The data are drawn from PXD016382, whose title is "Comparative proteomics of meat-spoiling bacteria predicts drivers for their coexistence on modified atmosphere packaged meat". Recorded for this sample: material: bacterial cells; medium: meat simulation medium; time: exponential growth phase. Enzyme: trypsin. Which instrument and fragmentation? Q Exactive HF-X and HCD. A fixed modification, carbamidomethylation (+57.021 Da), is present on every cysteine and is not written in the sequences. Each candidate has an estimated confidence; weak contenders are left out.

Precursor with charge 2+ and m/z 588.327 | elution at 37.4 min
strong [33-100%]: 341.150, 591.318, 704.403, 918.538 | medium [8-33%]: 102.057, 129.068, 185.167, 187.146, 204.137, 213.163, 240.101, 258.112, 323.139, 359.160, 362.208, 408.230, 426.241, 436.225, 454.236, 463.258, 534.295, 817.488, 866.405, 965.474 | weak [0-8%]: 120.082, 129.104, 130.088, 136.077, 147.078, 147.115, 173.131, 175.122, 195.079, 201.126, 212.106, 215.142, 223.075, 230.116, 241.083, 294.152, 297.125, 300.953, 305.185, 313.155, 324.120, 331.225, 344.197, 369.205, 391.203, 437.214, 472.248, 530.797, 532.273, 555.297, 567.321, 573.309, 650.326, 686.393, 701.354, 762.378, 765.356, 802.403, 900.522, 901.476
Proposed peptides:
* EQTLLGATGTGK - 99%
Bonds covered: 10 of 11 | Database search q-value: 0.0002
Ion assignments: a1+ (102.057), GA internal (129.068), y1-H2O+ (129.104), y1-NH3+ (130.088), y1+ (147.115), TL-CO internal (187.146), y2+ (204.137), TL internal (215.142), a2+ (230.116), b2-H2O+ (240.101), b2-NH3+ (241.083), b2+ (258.112), y3+ (305.185), b3-H2O+ (341.150), y4-H2O+ (344.197), b3+ (359.160), y4+ (362.208), b4-H2O+ (454.236), y5+ (463.258), b4+ (472.248), y6+ (534.295), b5-H2O+ (567.321), y7-H2O+ (573.309), y7+ (591.318), y8-H2O+ (686.393), y8+ (704.403), y9+ (817.488), y10-H2O+ (900.522), y10+ (918.538)